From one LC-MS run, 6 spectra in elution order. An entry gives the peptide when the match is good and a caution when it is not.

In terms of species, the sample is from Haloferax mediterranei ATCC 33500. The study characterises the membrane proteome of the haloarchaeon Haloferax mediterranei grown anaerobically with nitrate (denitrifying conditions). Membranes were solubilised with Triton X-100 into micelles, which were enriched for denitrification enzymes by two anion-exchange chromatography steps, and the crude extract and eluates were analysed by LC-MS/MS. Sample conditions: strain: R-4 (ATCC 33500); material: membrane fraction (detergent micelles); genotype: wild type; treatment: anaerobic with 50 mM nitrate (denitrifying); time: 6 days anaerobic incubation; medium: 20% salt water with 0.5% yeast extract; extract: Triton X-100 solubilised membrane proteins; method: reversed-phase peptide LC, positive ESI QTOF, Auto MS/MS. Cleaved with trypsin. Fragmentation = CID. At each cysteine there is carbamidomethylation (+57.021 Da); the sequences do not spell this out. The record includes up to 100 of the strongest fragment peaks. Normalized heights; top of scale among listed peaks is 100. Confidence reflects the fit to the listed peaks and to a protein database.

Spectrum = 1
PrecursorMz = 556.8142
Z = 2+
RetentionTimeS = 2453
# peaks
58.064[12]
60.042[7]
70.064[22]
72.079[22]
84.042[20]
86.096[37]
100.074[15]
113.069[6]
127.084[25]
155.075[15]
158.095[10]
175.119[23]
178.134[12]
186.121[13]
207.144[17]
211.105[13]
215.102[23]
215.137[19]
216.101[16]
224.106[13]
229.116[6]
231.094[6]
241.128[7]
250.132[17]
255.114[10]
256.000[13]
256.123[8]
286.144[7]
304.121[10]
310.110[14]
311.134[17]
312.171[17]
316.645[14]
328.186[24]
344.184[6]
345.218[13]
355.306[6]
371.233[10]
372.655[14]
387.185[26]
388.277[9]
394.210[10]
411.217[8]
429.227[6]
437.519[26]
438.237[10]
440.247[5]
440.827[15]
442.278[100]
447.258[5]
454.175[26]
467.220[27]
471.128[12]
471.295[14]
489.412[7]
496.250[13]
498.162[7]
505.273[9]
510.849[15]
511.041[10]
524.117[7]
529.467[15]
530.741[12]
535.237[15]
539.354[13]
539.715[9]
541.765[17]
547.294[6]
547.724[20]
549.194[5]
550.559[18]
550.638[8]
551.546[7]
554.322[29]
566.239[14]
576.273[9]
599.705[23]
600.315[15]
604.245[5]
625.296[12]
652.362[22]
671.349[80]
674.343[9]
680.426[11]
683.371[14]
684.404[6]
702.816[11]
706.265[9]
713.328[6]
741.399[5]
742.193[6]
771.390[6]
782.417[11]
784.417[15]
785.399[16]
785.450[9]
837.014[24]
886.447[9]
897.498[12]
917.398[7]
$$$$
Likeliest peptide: LIIHGDPGIR and a sodium ion in place of a proton (+21.982 Da), position not fixed by the fragments
Probability: 90%
Not ruled out: -
Precursor neutral mass: 1111.614 Da
What each peak is:
70.064,imm. P
86.096,imm. L/I
158.095,y(1)-NH3
175.119,y(1)
345.218,y(3)
387.185,y(7)²⁺
442.278,y(4)
671.349,b(6)
886.447,y(8)

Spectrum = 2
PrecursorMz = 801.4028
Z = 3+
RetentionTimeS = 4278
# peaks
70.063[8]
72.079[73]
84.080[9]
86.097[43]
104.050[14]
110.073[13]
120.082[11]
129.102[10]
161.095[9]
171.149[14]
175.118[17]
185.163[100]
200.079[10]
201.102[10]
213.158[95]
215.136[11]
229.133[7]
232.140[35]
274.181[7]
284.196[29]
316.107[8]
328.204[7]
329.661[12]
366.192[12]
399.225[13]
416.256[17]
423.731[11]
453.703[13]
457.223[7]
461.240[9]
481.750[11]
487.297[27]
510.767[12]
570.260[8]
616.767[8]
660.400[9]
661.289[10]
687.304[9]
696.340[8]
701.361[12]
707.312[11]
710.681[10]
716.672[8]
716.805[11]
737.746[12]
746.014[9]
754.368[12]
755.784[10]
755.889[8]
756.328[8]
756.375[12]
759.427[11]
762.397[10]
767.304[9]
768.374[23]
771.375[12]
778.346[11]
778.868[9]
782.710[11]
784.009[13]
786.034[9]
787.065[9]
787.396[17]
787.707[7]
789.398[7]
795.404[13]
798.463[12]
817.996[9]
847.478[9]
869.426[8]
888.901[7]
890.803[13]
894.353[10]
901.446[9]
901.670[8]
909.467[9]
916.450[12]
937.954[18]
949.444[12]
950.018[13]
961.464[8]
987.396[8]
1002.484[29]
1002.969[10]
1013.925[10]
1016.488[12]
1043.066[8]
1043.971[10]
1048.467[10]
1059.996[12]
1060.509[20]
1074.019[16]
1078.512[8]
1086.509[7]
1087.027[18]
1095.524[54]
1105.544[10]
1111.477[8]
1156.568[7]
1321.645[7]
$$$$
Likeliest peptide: VLADEGFVHLTDSGDSTK[Carbamyl]AALGR
Probability: 85%
Not ruled out: -
Mass error: -0.3 ppm | Precursor neutral mass: 2401.187 Da | Order not fixed by the main ion series: F7-L10, T11-D12, S13-D15, S16-K18, A20-L21
What each peak is:
72.079,imm. V
86.097,imm. L/I
110.073,imm. H
120.082,imm. F
175.118,y(1)
185.163,a(2)
213.158,b(2)
215.136,int. LT
232.140,y(2)
284.196,b(3)
328.204,y(3)-NH3
399.225,b(4)
416.256,y(4)
487.297,y(5)
768.374,y(22)³⁺
778.868,b(15)²⁺
795.404,precursor-H2O³⁺
909.467,y(17)²⁺
937.954,y(18)²⁺
949.444,b(18)-H2O²⁺
1002.484,y(19)²⁺
1059.996,y(20)²⁺
1086.509,y(21)-H2O²⁺
1087.027,y(21)-NH3²⁺
1095.524,y(21)²⁺
1105.544,y(11)
1321.645,y(13)

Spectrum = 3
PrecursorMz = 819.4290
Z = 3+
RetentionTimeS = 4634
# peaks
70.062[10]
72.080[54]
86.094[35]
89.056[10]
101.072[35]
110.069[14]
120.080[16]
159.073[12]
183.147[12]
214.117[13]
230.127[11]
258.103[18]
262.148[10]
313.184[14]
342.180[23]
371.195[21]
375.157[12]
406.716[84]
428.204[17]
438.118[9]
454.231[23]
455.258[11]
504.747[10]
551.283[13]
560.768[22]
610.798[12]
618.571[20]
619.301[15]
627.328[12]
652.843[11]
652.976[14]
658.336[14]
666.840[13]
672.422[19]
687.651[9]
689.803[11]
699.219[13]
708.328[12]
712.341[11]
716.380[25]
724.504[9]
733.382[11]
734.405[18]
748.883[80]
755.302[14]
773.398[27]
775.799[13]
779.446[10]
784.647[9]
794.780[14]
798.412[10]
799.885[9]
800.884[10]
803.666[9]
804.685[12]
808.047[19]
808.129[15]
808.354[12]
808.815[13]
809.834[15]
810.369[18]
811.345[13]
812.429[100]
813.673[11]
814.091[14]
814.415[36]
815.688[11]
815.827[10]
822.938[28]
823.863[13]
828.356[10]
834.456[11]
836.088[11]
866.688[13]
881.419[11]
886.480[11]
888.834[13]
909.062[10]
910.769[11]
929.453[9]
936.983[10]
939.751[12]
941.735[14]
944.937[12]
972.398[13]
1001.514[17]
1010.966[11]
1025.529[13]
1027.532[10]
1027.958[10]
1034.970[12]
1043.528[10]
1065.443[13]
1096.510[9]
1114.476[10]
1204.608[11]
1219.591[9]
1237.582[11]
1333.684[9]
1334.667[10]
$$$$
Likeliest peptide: VNQLLQGETDVIVNVPPQEVSR plus a sodium ion in place of a proton (+21.982 Da), site not determined
Probability: 40%
Not ruled out: -
Precursor neutral mass: 2455.265 Da
What each peak is:
72.080,imm. V
86.094,imm. L/I
101.072,imm. Q
214.117,b(2)
262.148,y(2)
313.184,int. VNV
342.180,b(3)
406.716,y(7)²⁺
454.231,int. PQEV
455.258,b(4)
551.283,int. PPQEV
812.429,y(7)
1001.514,y(18)²⁺
1025.529,y(9)
1219.591,b(11)

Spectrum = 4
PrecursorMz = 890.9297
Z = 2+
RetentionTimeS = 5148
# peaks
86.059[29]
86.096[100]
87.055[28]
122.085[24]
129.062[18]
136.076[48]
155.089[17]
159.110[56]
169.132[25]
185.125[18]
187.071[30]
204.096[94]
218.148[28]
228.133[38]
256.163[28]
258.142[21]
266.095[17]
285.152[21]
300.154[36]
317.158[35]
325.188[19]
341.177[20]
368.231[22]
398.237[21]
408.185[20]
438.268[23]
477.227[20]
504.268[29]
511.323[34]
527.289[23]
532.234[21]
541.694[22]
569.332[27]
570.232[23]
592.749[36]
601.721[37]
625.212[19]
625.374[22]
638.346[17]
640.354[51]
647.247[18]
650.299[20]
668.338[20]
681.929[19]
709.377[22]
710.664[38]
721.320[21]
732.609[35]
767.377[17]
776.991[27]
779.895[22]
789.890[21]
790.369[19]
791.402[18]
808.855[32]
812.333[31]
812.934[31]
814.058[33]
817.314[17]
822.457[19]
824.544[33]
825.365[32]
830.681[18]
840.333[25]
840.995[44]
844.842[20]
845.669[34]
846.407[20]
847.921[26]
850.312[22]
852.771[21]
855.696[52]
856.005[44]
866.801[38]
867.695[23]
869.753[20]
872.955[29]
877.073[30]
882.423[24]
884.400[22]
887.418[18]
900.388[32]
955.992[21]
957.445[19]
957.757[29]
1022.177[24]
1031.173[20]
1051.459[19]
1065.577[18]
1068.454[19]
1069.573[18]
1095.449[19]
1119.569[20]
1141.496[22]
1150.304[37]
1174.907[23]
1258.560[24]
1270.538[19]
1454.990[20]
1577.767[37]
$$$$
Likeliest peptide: AAIAALESLEQTDELNA and a sodium ion in place of a proton (+21.982 Da), position not fixed by the fragments
Probability: 40%
Not ruled out: -
Precursor neutral mass: 1779.845 Da
What each peak is:
86.096,imm. L/I
87.055,imm. N
187.071,y(2)-NH3
204.096,y(2)
256.163,b(3)
300.154,y(3)-NH3
398.237,b(5)
511.323,b(6)
640.354,b(7)
709.377,b(8)-H2O
790.369,y(7)
822.457,b(9)-H2O
882.423,precursor-NH3²⁺
1119.569,b(11)
1141.496,y(10)
1270.538,y(11)
1577.767,b(15)

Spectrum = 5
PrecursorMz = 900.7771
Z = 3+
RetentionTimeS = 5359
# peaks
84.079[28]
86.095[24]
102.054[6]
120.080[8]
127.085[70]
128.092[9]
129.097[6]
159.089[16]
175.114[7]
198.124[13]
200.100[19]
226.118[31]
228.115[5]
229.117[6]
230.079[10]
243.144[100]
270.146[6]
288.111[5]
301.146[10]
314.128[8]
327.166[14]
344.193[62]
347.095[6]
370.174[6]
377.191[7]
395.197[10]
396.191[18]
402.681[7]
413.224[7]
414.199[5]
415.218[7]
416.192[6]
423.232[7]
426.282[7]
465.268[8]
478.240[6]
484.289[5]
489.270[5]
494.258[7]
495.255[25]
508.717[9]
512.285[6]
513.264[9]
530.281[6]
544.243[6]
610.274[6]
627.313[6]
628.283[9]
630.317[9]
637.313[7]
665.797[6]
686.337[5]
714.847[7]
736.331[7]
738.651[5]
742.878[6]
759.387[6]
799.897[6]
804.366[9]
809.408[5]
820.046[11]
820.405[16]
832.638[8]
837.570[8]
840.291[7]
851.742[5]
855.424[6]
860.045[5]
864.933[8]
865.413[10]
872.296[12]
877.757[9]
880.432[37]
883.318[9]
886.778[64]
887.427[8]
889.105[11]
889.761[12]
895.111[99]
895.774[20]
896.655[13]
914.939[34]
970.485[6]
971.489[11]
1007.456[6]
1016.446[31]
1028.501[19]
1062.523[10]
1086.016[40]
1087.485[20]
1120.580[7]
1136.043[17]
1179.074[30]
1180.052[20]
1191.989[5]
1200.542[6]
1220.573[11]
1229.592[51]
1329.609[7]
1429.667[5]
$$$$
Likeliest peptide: AK[Carbamyl]TSVDNITEGLVELAPDHEDTFR
Probability: 80%
Not ruled out: [Carbamyl]-AKTSVDNITEGLVELAPDHEDTFR [5%]
Precursor neutral mass: 2699.309 Da
What each peak is for the leading candidate:
86.095,imm. L/I
102.054,imm. E
120.080,imm. F
226.118,b(2)-NH3
229.117,int. VE
230.079,int. DN
243.144,b(2)
327.166,b(3)-NH3
344.193,b(3)
402.681,y(6)²⁺
414.199,b(4)-NH3
423.232,y(3)
478.240,b(9)-H2O²⁺
508.717,y(8)²⁺
512.285,b(5)-H2O
513.264,b(5)-NH3
544.243,y(9)²⁺
627.313,b(6)-H2O
628.283,b(6)-NH3
714.847,y(12)²⁺
799.897,y(14)²⁺
804.366,y(6)
855.424,b(8)-NH3
895.111,precursor-NH3³⁺
914.939,y(16)²⁺
971.489,y(17)²⁺
1016.446,y(8)
1028.501,y(18)²⁺
1086.016,y(19)²⁺
1087.485,y(9)
1179.074,y(21)²⁺
1200.542,y(10)
1220.573,y(22)-H2O²⁺
1229.592,y(22)²⁺
1329.609,y(11)

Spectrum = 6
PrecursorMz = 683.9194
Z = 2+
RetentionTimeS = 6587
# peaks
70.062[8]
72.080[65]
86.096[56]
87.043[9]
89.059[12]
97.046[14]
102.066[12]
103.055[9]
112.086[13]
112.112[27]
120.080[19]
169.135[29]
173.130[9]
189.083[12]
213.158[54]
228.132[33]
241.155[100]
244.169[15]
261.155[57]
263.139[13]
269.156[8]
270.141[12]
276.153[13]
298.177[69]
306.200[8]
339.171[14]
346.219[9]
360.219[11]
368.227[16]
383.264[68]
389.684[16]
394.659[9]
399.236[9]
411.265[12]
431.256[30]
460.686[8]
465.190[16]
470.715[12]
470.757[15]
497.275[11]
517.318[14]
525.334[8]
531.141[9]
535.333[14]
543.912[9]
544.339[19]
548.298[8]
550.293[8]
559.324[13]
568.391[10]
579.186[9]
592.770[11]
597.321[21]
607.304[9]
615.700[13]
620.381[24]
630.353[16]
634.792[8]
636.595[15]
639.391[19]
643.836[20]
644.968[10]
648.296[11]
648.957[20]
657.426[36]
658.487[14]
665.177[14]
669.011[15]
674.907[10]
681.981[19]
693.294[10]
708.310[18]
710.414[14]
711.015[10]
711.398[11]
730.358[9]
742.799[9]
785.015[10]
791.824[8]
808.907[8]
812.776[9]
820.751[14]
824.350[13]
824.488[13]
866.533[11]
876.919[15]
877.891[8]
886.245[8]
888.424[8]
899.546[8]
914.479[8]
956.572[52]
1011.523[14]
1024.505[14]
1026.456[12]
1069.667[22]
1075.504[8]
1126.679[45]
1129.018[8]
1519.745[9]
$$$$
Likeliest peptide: [Delta:H(2)C(2)]-TLGIGELIIAVNK
Probability: 85%
Not ruled out: -
Mass error: +0.8 ppm | Precursor neutral mass: 1365.824 Da | Order not fixed by the main ion series: N12-K13
What each peak is:
72.080,imm. V
86.096,imm. L/I
213.158,a(2)
228.132,int. GIG
241.155,b(2)
261.155,y(2)
298.177,b(3)
360.219,y(3)
383.264,a(4)
411.265,b(4)
431.256,y(4)
535.333,y(10)²⁺
544.339,y(5)
597.321,b(6)
620.381,y(12)²⁺
657.426,y(6)
674.907,precursor-H2O²⁺
710.414,b(7)
899.546,y(8)
956.572,y(9)
1069.667,y(10)
1126.679,y(11)